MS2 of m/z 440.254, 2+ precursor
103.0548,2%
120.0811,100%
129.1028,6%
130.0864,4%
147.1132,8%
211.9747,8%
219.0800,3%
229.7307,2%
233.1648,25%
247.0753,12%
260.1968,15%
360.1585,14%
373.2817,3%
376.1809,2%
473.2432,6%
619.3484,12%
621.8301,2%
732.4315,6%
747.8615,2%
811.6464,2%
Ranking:
* FLDMIIK | uncertain
* FIDMLIK | uncertain
Neutral mass: 878.493 Da
Peak labels, taking the likeliest candidate:
mz,ion
120.0811,imm(F)
233.1648,a2
260.1968,y2
360.1585,int LDM
247.0753,int DM
619.3484,y5
147.1132,y1
129.1028,y1-H2O
732.4315,y6
473.2432,int LDMI
130.0864,y1-NH3
219.0800,int DM-CO
373.2817,y3

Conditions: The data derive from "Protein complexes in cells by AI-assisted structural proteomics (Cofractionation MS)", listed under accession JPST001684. Species: Bacillus subtilis subsp. subtilis str. 168. Sample details: strain: 168. enzyme=trypsin. These spectra were measured on Q Exactive.